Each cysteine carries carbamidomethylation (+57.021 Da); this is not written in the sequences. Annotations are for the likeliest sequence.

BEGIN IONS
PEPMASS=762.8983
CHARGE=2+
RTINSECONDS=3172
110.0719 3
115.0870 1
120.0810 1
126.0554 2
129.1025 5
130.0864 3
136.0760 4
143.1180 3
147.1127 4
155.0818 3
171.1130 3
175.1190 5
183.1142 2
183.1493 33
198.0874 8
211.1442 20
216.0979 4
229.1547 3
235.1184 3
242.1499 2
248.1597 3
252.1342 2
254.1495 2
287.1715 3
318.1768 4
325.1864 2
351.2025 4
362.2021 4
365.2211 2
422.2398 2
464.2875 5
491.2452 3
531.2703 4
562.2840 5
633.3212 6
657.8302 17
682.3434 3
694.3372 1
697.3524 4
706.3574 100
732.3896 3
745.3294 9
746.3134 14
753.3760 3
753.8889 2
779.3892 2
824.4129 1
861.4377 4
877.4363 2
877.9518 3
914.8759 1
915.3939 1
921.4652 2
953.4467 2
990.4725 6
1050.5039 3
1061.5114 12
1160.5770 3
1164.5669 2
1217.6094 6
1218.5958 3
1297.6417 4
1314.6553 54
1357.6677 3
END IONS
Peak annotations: y1+ +K = 147.1127, y2+ +T = 248.1597, y3+ +N = 362.2021, y4+ +E = 491.2452, y5+ +A = 562.2840, y6+ +A = 633.3212, y10+ = 1061.5114, y11+ +V = 1160.5770, y12+ +G = 1217.6094, y13+ +P = 1314.6553, y13++ = 657.8302, y14++ +P = 706.3574, b2+ +LP = 211.1442, b4+ +PG = 365.2211, b5+ +V = 464.2875, y1-H2O+ = 129.1025, y1-NH3+ = 130.0864, y14-H2O++ = 697.3524, a2+ = 183.1493, p-H2O++ = 753.8889, PG internal = 155.0818, NT-H2O internal = 198.0874, NT internal = 216.0979, PPG internal = 252.1342, PGV internal = 254.1495, PPGV internal = 351.2025
Top hit: LPPGVVEEAAAENTK
Certainty: 99%
Alternatives: none found
Formula: C66H109N17O24 | Explained intensity: 72% | Backbone bonds with an ion: 11 of 14 | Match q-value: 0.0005 | Stretches of unproven order: V6-A9

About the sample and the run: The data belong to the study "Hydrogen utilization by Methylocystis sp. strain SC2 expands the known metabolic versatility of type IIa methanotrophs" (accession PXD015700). Sample source (organism): Methylocystis hydrogenophila. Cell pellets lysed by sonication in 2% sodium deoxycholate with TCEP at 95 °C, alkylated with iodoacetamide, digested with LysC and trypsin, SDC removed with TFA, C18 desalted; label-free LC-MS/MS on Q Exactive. The sample: strain: SC2; material: cells. Digestion: trypsin. Spectrometer: Q Exactive.